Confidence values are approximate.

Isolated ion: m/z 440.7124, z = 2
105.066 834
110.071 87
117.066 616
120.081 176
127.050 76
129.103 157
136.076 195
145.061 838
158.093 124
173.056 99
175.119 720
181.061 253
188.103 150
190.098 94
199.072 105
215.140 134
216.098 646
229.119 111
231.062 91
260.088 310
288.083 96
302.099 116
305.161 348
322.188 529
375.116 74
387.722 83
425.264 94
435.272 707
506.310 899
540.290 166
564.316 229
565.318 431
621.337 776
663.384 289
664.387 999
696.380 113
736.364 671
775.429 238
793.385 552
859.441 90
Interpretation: SGDDALFR
Estimated confidence: 99%
Mods: none
Chemical formula: C37H57N11O14
Calculated mass: 879.4086 Da
Bond coverage: 7 of 7
Protein: Carboxypeptidase D, b (cpdb, E7FFQ7)
Species: Danio rerio
Order not fixed by the main ion series: none
Annotation: 117.066 is a2, 120.081 is imm(F), 127.050 is b2-H2O, 145.061 is b2, 158.093 is y1-NH3, 173.056 is internal GD, 175.119 is y1, 231.062 is internal DD, 260.088 is b3, 288.083 is internal GDD, 302.099 is internal DDA, 305.161 is y2-NH3, 322.188 is y2, 375.116 is b4, 435.272 is y3, 506.310 is y4, 621.337 is y5, 736.364 is y6, 793.385 is y7

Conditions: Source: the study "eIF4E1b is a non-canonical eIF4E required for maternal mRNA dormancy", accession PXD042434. The sample was sourced from Danio rerio. Digestion protease: trypsin. The technique used to fragment the peptides was HCD.